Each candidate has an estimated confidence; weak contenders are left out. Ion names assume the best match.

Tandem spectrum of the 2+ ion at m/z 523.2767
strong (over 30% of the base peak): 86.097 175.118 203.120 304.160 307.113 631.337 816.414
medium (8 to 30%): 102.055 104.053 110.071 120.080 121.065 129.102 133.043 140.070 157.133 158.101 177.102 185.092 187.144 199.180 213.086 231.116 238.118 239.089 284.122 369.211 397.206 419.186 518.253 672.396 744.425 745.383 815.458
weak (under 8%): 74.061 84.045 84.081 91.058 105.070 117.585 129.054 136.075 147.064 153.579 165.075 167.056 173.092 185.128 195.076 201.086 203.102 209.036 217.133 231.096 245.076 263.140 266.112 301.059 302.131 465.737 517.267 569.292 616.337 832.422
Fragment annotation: [(86.097, "immonium L/I"), (304.160, "y2"), (631.337, "y5"), (175.118, "y1"), (518.253, "y4"), (815.458, "y7"), (213.086, "b2-H2O"), (744.425, "y6"), (284.122, "b3-H2O"), (419.186, "y3"), (157.133, "int. AL-CO"), (397.206, "b4-H2O"), (102.055, "a1"), (173.092, "int. TA"), (203.102, "a2"), (231.096, "b2"), (84.045, "immonium E-H2O"), (185.128, "int. AL"), (302.131, "b3"), (245.076, "int. DE"), (74.061, "immonium T")]
Putative IDs:
1. ETALLVDER: 0.99
Formula: C44H76N12O17; Calculated monoisotopic mass: 1044.5451 Da; Matched intensity: 50%; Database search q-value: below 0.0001; Species: Nitrospira moscoviensis; Precursor neutral mass: 1044.539 Da; Order not fixed by the main ion series: E1-T2

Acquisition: Biological source: Nitrospira moscoviensis. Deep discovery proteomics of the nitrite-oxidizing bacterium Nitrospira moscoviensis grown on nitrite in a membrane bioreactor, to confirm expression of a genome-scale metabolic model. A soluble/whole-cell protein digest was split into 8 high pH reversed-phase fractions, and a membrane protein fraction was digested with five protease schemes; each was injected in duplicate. Experimental condition: run type: fraction series; strain: M-1; genome: NZ_CP011801.1; material: cells; medium: NOB mineral salts medium with nitrite; setting: membrane bioreactor, steady state; extract: soluble protein fraction, high pH reversed-phase fractionated; fraction: high pH fraction 8. The digesting enzyme was trypsin. Instrument: Q Exactive.